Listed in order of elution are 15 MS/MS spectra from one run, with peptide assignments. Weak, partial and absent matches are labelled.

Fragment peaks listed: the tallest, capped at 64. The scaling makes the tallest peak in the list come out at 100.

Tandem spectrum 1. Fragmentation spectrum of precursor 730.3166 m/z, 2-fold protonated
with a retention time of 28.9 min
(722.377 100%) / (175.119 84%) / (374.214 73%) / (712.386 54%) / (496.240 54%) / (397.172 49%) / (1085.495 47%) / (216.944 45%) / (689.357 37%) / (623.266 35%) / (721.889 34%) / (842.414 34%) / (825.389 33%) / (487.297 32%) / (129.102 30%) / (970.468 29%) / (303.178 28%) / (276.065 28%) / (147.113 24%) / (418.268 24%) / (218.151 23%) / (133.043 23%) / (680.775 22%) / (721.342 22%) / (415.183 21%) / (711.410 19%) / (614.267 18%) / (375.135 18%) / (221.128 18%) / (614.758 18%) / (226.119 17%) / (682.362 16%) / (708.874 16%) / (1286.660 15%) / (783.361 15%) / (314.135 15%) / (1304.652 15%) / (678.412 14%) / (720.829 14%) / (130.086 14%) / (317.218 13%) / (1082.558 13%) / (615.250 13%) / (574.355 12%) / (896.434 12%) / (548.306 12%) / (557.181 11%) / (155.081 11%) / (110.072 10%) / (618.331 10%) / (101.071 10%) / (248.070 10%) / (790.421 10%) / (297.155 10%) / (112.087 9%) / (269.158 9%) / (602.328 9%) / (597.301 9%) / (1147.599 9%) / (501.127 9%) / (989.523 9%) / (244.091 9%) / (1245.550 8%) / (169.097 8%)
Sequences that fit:
* VDC(+57.02)DQH(+15.99)SDIAQR (highly likely, 90%)
Mods: carbamidomethylation on C3 and oxidation on H6
Share of listed intensity explained: 39%
Protein's organism: Mus musculus
Residues whose order the peaks leave open: none
Labelled peaks:
175.119  y1 +R
303.178  y2 +Q
374.214  y3 +A
487.297  y4 +I
602.328  y5 +D
689.357  y6 +S
842.414  y7 +H(+15.99)
970.468  y8 +Q
1085.495  y9 +D
623.266  y10^2 +C(+57.02)
680.775  y11^2 +D
375.135  b3 +VDC(+57.02)
825.389  y7-NH3
614.267  y10-H2O^2
614.758  y10-NH3^2
557.181  int(C(+57.02)DQH(+15.99))
101.071  immonium Q
110.072  immonium H
112.087  immonium R-NH3
133.043  immonium C(cam)

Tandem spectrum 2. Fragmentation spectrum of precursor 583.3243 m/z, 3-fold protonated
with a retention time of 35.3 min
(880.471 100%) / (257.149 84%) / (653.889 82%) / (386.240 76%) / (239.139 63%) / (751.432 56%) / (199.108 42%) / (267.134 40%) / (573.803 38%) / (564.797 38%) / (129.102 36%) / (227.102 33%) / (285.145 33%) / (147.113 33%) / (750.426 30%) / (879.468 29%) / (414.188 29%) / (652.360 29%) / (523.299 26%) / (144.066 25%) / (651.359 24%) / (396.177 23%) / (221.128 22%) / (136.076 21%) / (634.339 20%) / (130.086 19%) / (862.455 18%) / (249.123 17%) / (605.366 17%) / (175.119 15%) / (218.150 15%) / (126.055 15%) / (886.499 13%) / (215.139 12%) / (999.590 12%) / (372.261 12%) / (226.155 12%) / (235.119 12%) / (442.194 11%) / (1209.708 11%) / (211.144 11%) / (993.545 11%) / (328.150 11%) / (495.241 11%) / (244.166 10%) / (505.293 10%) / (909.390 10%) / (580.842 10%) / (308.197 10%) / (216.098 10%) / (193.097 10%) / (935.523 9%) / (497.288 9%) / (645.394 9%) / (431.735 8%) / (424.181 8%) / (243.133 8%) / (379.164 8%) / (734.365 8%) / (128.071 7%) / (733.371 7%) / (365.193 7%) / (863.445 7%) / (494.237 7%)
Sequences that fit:
* (+26.02)-EATNPPIIQEEKPKK (more likely than not, 75%)
Labelled peaks:
147.113  y1 +K
372.261  y3 +PK
886.499  y7
999.590  y8 +I
605.366  y10^2 +PI
653.889  y11^2 +P
227.102  b2 +(+26.02)-EA
328.150  b3 +T
442.194  b4 +N
129.102  y1-H2O
130.086  y1-NH3
424.181  b4-H2O
128.071  a1
199.108  a2
308.197  int(PPI)

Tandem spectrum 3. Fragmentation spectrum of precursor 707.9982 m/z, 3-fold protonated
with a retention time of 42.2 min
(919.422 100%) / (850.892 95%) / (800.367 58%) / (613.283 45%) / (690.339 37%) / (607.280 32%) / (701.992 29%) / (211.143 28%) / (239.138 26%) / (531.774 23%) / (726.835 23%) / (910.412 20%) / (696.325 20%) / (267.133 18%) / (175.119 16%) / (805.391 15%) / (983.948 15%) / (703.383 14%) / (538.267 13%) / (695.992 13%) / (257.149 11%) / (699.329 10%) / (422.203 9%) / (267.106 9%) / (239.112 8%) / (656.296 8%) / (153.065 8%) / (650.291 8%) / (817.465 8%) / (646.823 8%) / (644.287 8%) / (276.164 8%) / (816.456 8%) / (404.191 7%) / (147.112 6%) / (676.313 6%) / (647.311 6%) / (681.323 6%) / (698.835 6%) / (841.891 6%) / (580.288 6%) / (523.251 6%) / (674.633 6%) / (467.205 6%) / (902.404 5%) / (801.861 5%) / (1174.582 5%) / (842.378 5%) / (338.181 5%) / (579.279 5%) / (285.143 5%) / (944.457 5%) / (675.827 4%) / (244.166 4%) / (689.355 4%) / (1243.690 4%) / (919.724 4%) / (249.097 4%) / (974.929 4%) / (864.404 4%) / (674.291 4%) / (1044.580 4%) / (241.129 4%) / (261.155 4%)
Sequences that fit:
* (+42.01)-LEHTFC(+57.02)TETRPYNQGAR (more likely than not, 75%)
Labelled peaks:
175.119  y1 +R
805.391  y7
531.774  y9^2 +TR
646.823  y11^2 +TE
726.835  y12^2 +C(+57.02)
800.367  y13^2 +F
850.892  y14^2 +T
919.422  y15^2 +H
613.283  y15^3
983.948  y16^2 +E
656.296  y16^3
285.143  b2 +(+42.01)-LE
422.203  b3 +H
523.251  b4 +T
910.412  b14^2
841.891  y14-H2O^2
842.378  y14-NH3^2
974.929  y16-H2O^2
267.133  b2-H2O
404.191  b3-H2O
650.291  b10-H2O^2
257.149  a2
701.992  parent-H2O^3
239.112  int(HT)
249.097  int(EH-H2O)
267.106  int(EH)

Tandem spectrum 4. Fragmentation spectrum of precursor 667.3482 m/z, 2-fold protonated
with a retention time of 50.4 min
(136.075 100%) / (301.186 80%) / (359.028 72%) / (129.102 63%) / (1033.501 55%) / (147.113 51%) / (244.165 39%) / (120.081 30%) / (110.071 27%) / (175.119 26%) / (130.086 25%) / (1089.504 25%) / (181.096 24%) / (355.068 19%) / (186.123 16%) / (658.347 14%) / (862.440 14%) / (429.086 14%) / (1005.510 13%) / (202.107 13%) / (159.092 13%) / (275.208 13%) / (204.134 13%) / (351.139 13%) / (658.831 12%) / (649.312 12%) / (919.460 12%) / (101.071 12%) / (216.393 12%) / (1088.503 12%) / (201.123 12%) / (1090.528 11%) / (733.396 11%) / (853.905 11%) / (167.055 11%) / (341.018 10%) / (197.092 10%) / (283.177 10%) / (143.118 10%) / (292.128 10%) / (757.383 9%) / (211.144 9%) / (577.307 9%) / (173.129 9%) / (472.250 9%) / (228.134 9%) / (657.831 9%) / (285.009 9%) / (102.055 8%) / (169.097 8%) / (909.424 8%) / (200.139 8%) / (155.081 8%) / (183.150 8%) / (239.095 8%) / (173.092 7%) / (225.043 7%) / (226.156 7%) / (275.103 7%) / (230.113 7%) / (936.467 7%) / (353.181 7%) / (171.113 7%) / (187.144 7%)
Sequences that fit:
* RGDIIGVEGNPGK with a sodium ion in place of a proton (+21.982 Da) (unlocalised) (highly likely, 90%)
Protein's organism: Mus musculus
Labelled peaks:
147.113  y1 +K
204.134  y2 +G
301.186  y3 +P
472.250  y5 +GN
757.383  y8 +GVE
351.139  b3 +RGD(+21.98)
577.307  b5 +II
733.396  b7 +GV
862.440  b8 +E
919.460  b9 +G
1033.501  b10 +N
129.102  y1-H2O
130.086  y1-NH3
186.123  y2-H2O
283.177  y3-H2O
1005.510  a10
658.831  parent-NH3^2
102.055  immonium E

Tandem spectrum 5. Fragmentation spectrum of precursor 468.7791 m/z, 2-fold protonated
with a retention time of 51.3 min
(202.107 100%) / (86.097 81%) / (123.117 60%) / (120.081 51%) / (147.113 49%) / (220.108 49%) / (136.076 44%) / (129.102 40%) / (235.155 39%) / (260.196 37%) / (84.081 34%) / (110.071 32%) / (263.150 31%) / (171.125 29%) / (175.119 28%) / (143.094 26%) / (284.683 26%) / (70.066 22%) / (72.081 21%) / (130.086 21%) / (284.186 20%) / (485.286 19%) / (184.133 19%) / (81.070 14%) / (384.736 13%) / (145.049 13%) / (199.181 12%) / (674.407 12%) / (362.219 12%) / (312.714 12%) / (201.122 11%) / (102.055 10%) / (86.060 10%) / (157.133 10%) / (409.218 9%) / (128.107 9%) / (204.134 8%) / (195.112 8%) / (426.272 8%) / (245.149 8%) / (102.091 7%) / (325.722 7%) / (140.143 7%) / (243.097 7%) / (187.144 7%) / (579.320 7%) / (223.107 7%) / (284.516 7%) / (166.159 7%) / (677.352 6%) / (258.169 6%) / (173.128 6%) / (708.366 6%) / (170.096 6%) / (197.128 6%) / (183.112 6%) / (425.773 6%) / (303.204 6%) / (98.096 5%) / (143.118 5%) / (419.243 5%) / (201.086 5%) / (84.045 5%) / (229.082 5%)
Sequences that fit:
* (+26.02)-VHVTVDLK (more likely than not, 80%)
Labelled peaks:
147.113  y1 +K
260.196  y2 +L
674.407  y6
263.150  b2 +(+26.02)-VH
362.219  b3 +V
129.102  y1-H2O
130.086  y1-NH3
98.096  a1
235.155  a2
72.081  immonium V
84.081  immonium K-NH3
86.097  immonium L/I
110.071  immonium H

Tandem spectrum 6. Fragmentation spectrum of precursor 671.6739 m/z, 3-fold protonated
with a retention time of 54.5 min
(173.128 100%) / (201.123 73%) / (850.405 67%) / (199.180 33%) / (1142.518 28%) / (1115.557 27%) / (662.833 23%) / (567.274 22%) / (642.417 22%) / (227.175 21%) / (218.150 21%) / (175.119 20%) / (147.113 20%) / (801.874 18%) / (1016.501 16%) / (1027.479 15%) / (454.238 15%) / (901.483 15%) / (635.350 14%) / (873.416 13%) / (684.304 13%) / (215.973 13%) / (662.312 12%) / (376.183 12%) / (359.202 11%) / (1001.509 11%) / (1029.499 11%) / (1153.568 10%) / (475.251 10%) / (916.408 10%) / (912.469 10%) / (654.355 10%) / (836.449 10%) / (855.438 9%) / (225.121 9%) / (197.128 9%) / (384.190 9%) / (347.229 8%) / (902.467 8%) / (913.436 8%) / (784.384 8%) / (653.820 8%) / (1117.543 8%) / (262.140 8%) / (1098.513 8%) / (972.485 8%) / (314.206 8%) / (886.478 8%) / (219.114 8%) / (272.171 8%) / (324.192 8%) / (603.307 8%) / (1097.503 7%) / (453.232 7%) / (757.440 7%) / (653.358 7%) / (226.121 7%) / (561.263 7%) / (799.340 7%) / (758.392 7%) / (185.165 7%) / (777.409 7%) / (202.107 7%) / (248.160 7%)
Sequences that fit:
* SIIPGSAAYHN(+0.98)GQIQVNDK (highly likely, 95%)
Mods: deamidation on N11
Share of listed intensity explained: 39%
Protein's organism: Mus musculus
Residues whose order the peaks leave open: S1-I2, G5-Y9, N11-I14
Labelled peaks:
147.113  y1 +K
262.140  y2 +D
376.183  y3 +N
475.251  y4 +V
603.307  y5 +Q
1016.501  y9
1153.568  y10 +H
801.874  y15^2
850.405  y16^2 +P
567.274  y16^3
201.123  b2 +SI
314.206  b3 +I
173.128  a2
384.190  int(PGSAA)

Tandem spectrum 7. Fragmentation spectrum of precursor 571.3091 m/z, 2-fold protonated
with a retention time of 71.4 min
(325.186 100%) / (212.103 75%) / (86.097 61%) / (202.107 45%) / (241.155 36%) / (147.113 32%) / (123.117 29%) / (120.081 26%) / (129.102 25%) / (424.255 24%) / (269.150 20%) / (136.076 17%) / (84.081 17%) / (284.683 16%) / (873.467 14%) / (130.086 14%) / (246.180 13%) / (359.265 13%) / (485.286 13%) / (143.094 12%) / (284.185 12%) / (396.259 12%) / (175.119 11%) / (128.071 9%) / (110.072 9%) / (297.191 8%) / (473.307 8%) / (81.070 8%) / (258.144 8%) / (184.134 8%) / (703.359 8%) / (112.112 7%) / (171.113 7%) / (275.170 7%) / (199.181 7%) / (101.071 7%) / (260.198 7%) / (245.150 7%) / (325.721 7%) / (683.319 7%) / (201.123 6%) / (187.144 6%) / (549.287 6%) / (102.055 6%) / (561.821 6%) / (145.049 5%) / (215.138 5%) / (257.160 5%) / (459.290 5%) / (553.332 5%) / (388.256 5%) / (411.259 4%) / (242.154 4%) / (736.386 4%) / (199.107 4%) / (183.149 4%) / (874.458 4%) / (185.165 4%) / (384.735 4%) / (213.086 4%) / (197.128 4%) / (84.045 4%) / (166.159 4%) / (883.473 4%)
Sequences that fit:
* (+26.02)-LEGLEDALQK (highly likely, 85%)
Mods: an acetaldehyde adduct on the N-terminus
Share of listed intensity explained: 33%
Residues whose order the peaks leave open: L1-E2, G3-L4, E5-D6
Labelled peaks:
147.113  y1 +K
275.170  y2 +Q
388.256  y3 +L
459.290  y4 +A
703.359  y6 +ED
873.467  y8 +GL
269.150  b2 +(+26.02)-LE
683.319  b6
129.102  y1-H2O
130.086  y1-NH3
257.160  y2-H2O
258.144  y2-NH3
112.112  a1
241.155  a2
84.045  immonium E-H2O
84.081  immonium K-NH3
86.097  immonium L/I
101.071  immonium Q
102.055  immonium E

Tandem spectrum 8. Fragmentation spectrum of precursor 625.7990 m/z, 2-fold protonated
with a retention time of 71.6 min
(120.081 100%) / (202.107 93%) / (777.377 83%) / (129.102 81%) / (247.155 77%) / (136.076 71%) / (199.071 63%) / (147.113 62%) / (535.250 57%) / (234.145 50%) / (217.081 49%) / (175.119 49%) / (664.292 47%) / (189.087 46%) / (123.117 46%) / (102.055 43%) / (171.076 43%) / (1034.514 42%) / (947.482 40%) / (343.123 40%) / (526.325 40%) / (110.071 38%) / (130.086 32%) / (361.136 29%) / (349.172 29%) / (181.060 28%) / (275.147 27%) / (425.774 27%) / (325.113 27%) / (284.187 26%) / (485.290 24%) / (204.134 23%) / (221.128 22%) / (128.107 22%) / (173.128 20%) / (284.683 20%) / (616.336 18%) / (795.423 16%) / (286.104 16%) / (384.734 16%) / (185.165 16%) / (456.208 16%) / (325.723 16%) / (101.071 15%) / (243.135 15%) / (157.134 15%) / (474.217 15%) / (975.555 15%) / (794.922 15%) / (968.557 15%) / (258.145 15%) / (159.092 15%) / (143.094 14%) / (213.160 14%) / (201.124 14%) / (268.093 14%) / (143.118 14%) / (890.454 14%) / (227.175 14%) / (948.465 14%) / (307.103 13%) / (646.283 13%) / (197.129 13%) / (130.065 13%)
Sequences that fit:
* (+42.01)-SSSGLLEWDSK (highly likely, 85%)
Mods: acetylation on the N-terminus
Share of listed intensity explained: 44%
Protein's organism: Mus musculus
Residues whose order the peaks leave open: S1-S2
Labelled peaks:
147.113  y1 +K
234.145  y2 +S
349.172  y3 +D
535.250  y4 +W
664.292  y5 +E
777.377  y6 +L
890.454  y7 +L
947.482  y8 +G
1034.514  y9 +S
217.081  b2 +(+42.01)-SS
361.136  b4 +SG
474.217  b5 +L
129.102  y1-H2O
130.086  y1-NH3
646.283  y5-H2O
199.071  b2-H2O
286.104  b3-H2O
343.123  b4-H2O
456.208  b5-H2O
102.055  a1
189.087  a2
258.145  int(SGL)
159.092  immonium W

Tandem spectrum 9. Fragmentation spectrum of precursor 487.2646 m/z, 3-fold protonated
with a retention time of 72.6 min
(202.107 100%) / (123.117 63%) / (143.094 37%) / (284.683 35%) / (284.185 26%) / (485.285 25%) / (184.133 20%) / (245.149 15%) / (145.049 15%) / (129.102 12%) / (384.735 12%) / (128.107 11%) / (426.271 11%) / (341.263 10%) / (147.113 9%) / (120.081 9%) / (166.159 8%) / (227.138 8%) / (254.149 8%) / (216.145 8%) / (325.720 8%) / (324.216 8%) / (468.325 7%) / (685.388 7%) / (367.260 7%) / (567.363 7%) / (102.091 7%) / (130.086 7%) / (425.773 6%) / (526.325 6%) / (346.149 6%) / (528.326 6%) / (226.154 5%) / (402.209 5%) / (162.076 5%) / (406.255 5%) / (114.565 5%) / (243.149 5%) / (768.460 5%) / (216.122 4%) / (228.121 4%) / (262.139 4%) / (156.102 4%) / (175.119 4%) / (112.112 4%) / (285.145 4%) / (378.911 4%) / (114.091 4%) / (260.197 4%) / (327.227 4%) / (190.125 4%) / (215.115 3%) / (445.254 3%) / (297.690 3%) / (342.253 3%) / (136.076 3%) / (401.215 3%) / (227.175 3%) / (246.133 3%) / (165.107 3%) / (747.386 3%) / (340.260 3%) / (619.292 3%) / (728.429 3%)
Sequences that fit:
* (+26.02)-LNFAQLKEEVDK (about even, 40%)
Labelled peaks:
147.113  y1 +K
262.139  y2 +D
619.292  y5 +EEV
747.386  y6 +K
254.149  b2 +(+26.02)-LN
401.215  b3 +F
129.102  y1-H2O
130.086  y1-NH3
112.112  a1
226.154  a2
120.081  immonium F

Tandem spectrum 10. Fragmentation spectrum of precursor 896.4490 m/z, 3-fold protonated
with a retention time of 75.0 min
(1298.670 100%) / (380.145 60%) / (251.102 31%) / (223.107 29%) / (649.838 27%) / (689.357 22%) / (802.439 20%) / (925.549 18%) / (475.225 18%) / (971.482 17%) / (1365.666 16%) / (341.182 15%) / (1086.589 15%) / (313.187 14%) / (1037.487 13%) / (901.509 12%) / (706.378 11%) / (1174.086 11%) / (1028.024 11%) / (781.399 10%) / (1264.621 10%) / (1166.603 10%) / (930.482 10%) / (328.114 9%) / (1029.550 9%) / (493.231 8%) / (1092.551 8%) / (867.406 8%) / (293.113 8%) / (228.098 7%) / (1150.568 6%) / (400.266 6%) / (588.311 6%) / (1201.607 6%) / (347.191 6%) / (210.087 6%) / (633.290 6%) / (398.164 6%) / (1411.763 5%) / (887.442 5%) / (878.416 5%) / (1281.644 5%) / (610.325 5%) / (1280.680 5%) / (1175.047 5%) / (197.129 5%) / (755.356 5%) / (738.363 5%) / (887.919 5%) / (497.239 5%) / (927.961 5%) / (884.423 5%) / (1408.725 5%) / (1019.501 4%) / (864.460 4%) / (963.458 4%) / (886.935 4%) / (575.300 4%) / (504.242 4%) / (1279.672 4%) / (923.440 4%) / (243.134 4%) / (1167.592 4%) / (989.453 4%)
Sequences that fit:
* (+42.01)-QGLYELSANNFELHVSQGNHFIK (highly likely, 90%)
Mods: acetylation on the N-terminus
Share of listed intensity explained: 22%
Protein's organism: Mus musculus
Residues whose order the peaks leave open: Q1-G2, A8-F11, S16-K23
Labelled peaks:
930.482  y8
1029.550  y9 +V
1166.603  y10 +H
1279.672  y11 +L
1408.725  y12 +E
927.961  y16^2
971.482  y17^2 +S
1028.024  y18^2 +L
1092.551  y19^2 +E
1174.086  y20^2 +Y
228.098  b2 +(+42.01)-QG
341.182  b3 +L
504.242  b4 +Y
633.290  b5 +E
575.300  y10-NH3^2
1019.501  y18-NH3^2
210.087  b2-H2O
313.187  a3
493.231  int(YELS)
1280.680  y11 isotope

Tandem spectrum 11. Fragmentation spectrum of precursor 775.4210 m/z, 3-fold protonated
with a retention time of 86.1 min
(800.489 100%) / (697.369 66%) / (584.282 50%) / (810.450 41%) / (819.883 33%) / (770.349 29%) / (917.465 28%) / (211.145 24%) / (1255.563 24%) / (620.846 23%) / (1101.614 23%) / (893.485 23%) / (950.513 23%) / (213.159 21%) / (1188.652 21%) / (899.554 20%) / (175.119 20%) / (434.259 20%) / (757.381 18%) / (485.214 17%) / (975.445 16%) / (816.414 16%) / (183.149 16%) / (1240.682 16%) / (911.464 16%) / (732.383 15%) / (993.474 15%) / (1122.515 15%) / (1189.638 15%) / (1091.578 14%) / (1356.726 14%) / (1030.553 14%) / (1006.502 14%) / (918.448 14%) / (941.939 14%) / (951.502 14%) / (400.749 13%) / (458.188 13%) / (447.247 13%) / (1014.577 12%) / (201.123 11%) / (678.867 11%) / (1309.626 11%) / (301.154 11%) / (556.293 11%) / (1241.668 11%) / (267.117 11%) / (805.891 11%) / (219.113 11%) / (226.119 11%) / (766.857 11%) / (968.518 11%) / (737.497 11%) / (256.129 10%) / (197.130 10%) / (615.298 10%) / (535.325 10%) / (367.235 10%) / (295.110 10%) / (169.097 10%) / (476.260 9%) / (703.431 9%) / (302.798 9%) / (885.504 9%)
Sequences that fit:
* (+42.01)-HAAYVLLTGPASSDVPGLVSVTK (highly likely, 85%)
Mods: acetylation on the N-terminus
Share of listed intensity explained: 51%
Protein's organism: Mus musculus
Residues whose order the peaks leave open: H1-Y4, T8-G9, P10-A11, G17-V19, S20-K23
Labelled peaks:
434.259  y4
703.431  y7 +GLV
800.489  y8 +P
400.749  y8^2
899.554  y9 +V
1014.577  y10 +D
1101.614  y11 +S
1188.652  y12 +S
1356.726  y14 +PA
678.867  y14^2
485.214  b4
584.282  b5 +V
697.369  b6 +L
810.450  b7 +L
968.518  b9 +TG
1241.668  y13-H2O
893.485  b8-H2O
447.247  b8-H2O^2
950.513  b9-H2O
169.097  int(PA)
197.130  int(VP)
201.123  int(VT)
213.159  int(VL)
226.119  int(GPA)
256.129  int(TGP)
367.235  int(VPGL)
458.188  int(PASSD)

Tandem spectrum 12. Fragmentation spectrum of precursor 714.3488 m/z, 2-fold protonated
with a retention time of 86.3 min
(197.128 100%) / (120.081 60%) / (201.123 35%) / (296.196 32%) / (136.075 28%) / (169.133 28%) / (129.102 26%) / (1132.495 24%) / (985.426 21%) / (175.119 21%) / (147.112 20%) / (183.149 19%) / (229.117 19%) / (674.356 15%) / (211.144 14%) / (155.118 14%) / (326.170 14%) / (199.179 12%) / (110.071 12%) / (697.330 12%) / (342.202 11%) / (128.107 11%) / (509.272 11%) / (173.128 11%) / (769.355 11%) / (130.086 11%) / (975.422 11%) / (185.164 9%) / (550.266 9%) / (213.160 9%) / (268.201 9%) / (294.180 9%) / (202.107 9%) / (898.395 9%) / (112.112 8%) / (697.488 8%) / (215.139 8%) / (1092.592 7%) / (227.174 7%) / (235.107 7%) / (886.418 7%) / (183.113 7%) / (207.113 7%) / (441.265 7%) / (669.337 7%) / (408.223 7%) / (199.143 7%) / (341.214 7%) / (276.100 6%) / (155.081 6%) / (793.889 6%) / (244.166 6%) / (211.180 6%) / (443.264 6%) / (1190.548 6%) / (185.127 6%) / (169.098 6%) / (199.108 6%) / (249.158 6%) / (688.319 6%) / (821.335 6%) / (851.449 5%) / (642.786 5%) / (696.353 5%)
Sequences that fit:
* (+26.02)-LGVFSEMETNFK (highly likely, 85%)
Mods: an acetaldehyde adduct on the N-terminus
Share of listed intensity explained: 47%
Protein's organism: Mus musculus
Residues whose order the peaks leave open: L1-G2, M7-E8
Labelled peaks:
147.112  y1 +K
294.180  y2 +F
408.223  y3 +N
509.272  y4 +T
769.355  y6 +ME
898.395  y7 +E
985.426  y8 +S
1132.495  y9 +F
197.128  b2 +(+26.02)-LG
296.196  b3 +V
443.264  b4 +F
129.102  y1-H2O
130.086  y1-NH3
112.112  a1
169.133  a2
268.201  a3
207.113  int(FS-CO)
235.107  int(FS)
120.081  immonium F

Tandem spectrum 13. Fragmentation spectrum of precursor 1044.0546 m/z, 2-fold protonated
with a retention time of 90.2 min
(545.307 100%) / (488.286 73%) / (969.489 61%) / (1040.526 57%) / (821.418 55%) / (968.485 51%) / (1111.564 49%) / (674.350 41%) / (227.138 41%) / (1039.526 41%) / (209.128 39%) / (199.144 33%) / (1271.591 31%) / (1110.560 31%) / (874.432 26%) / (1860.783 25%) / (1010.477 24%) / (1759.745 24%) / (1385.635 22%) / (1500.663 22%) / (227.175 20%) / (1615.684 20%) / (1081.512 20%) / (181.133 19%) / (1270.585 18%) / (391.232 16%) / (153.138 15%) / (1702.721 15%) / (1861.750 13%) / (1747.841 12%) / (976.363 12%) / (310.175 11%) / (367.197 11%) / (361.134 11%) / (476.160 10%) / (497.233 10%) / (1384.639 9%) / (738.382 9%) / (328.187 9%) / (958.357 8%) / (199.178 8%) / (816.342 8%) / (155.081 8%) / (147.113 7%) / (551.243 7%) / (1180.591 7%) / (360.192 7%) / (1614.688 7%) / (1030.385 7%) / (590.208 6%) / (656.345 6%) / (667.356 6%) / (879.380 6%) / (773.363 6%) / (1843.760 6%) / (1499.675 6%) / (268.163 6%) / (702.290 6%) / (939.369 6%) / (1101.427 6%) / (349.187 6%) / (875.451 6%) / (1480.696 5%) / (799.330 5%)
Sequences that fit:
* ILIPGINDAVAPVTDEEHAL (more likely than not, 80%)
Labelled peaks:
1010.477  y9
1081.512  y10 +A
1180.591  y11 +V
1480.696  y14 +NDA
1747.841  y17 +PGI
874.432  y17^2
227.175  b2 +IL
969.489  b19-H2O^2
199.178  a2

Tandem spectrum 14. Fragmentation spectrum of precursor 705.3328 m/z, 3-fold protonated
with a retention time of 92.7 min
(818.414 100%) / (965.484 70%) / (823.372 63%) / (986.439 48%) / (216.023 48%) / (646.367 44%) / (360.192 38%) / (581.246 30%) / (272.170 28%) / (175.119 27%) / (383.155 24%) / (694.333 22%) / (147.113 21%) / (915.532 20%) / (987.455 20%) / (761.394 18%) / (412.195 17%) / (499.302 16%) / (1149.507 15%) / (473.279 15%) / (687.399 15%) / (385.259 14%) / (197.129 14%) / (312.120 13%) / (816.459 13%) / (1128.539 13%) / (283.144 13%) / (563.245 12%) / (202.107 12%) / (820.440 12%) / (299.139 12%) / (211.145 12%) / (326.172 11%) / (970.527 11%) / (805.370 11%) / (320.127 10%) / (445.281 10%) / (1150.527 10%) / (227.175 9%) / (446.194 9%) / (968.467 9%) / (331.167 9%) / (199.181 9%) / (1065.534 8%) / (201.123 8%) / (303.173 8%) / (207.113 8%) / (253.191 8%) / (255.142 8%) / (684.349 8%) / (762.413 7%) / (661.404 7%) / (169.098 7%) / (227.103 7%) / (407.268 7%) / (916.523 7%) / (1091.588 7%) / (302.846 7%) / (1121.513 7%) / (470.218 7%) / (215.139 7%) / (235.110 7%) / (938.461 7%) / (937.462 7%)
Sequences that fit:
* (+42.01)-IC(+57.02)HQIEYYFGDFNLPR (more likely than not, 75%)
Labelled peaks:
175.119  y1 +R
272.170  y2 +P
385.259  y3 +L
499.302  y4 +N
646.367  y5 +F
761.394  y6 +D
818.414  y7 +G
965.484  y8 +F
1128.539  y9 +Y
227.103  b3^2 +(+42.01)-IC(+57.02)H
581.246  b4 +Q
694.333  b5 +I
823.372  b6 +E
412.195  b6^2
986.439  b7 +Y
1149.507  b8 +Y
255.142  y2-NH3
563.245  b4-H2O
805.370  b6-H2O
1121.513  a8
211.145  int(LP)

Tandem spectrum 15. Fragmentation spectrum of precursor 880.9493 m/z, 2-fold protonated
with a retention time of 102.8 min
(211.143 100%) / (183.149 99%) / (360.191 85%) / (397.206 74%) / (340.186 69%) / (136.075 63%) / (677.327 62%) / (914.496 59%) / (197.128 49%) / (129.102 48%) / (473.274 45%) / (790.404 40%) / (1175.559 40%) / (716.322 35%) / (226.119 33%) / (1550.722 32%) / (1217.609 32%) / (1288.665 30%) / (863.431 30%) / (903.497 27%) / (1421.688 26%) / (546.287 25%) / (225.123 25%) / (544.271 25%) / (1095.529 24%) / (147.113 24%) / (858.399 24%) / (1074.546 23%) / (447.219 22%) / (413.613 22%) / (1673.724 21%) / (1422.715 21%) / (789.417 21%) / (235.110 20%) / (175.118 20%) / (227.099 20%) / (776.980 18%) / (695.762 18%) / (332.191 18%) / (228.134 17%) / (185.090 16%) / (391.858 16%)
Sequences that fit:
* (+26.02)-IAEGFGDAALIMVDNAK (highly likely, 90%)
Mods: an acetaldehyde adduct on the N-terminus
Share of listed intensity explained: 52%
Residues whose order the peaks leave open: I1-A2, G6-D7, N15-A16
Labelled peaks:
147.113  y1 +K
332.191  y3 +NA
447.219  y4 +D
546.287  y5 +V
677.327  y6 +M
790.404  y7 +I
903.497  y8 +L
1217.609  y12
1421.688  y14 +GF
1550.722  y15 +E
211.143  b2 +(+26.02)-IA
340.186  b3 +E
397.206  b4 +G
544.271  b5 +F
716.322  b7 +GD
858.399  b9 +AA
129.102  y1-H2O
183.149  a2

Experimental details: The sample analysed here came from Mus musculus. Sample conditions: strain: C57BL/6; material: jejunum enterocytes. enzyme=trypsin. These are HCD spectra.